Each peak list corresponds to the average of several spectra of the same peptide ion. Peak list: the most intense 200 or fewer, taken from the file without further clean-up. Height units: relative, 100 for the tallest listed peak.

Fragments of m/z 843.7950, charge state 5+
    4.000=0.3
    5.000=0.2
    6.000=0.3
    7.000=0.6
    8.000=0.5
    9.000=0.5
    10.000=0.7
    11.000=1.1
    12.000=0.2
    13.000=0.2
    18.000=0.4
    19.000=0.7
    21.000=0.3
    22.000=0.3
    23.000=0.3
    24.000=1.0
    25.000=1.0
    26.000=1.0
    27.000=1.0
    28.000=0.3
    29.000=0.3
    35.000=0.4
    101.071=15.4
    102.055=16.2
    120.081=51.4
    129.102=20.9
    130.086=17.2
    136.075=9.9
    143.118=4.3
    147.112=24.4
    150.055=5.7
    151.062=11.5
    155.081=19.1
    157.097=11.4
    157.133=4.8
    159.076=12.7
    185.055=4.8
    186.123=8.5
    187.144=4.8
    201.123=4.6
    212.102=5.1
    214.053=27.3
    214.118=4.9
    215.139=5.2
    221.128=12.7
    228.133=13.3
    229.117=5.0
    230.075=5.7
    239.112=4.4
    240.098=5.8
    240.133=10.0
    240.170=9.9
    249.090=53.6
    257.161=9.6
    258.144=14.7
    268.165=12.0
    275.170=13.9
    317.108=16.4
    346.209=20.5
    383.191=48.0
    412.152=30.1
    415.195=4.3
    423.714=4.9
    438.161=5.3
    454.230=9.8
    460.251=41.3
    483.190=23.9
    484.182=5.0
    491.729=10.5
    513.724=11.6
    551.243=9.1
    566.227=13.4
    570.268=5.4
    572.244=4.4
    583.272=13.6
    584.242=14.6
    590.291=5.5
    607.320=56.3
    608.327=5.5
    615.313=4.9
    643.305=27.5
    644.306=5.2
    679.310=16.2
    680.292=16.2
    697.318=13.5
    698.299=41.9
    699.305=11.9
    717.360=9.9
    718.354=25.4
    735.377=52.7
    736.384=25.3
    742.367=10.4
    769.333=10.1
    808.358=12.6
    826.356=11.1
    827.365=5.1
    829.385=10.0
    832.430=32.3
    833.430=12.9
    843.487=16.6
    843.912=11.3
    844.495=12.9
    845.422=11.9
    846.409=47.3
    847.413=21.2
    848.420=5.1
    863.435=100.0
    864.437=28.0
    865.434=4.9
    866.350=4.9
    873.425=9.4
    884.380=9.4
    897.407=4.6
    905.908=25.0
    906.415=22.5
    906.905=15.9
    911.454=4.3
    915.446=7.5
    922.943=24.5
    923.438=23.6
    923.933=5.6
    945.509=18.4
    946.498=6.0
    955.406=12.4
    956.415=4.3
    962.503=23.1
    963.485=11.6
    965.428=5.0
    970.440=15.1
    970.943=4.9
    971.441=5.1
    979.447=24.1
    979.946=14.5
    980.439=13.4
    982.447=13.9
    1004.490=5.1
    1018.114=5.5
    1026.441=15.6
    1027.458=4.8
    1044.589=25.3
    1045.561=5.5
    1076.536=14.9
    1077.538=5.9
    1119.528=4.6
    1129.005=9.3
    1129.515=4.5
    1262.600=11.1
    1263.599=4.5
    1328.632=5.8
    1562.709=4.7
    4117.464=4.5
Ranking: {"TM(+15.99)YATLEEAIDAAREEFLADNPGIDAEDANVQQFNAQK": "almost certain"}
Modified residues: oxidation on M2 | Chemical formula: C180H276N48O67S | Monoisotopic mass: 4213.9386 Da | Matched intensity: 68% | Cleavages seen: 22 of 37 | From protein: Acidic protein MsyB (msyB, P25738) | Position in protein: 2-39 | Organism: Escherichia coli | Residues the ladder does not order: T1-M2, I10-E16, L18-D20, P22-E27, D28-A29
Annotated peaks: 101.071 (imm. Q), 102.055 (imm. E), 120.081 (imm. F), 129.102 (y1-18), 130.086 (y1-17), 136.075 (imm. Y), 147.112 (y1), 155.081 (internal PG), 186.123 (internal NV-28), 187.144 (internal TL-28), 201.123 (internal ID-28), 212.102 (internal NP), 214.118 (internal NV), 215.139 (internal TL), 228.133 (internal VQ), 229.117 (internal ID), 230.075 (internal DN), 249.090 (b2), 257.161 (y2-18), 258.144 (y2-17), 268.165 (internal PGI), 275.170 (y2), 346.209 (y3), 383.191 (internal PGID), 412.152 (b3), 415.195 (internal REE), 454.230 (internal PGIDA), 460.251 (y4), 483.190 (b4), 566.227 (b5-18), 583.272 (internal PGIDAE), 584.242 (b5), 590.291 (y5-17), 607.320 (y5), 608.327 (y5 iso1), 679.310 (b6-18), 697.318 (b6), 718.354 (y6-17), 735.377 (y6), 736.384 (y6 iso1), 808.358 (b7-18), 826.356 (b7), 827.365 (b7 iso1), 846.409 (y7-17), 847.413 (y7-17 iso1), 848.420 (y7-17 iso2), 863.435 (y7), 864.437 (y7 iso1), 865.434 (y7 iso2), 897.407 (b16-17^2), 905.908 (b16^2), 906.415 (b16^2 iso1), 906.905 (b16^2 iso2), 922.943 (y17^2), 923.438 (y17^2 iso1), 923.933 (y17^2 iso2), 955.406 (b8), 956.415 (b8 iso1), 962.503 (y8), 970.440 (b17-18^2), 970.943 (b17-18^2 iso1), 971.441 (b17-18^2 iso2), 979.447 (b17^2), 979.946 (b17^2 iso1), 980.439 (b17^2 iso2), 1026.441 (b9), 1027.458 (b9 iso1), 1076.536 (y9), 1077.538 (y9 iso1), 1129.005 (b20^2), 1129.515 (b20^2 iso1), 1262.600 (y11), 1263.599 (y11 iso1)

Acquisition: The sample derives from Escherichia coli. The data were collected using HCD fragmentation.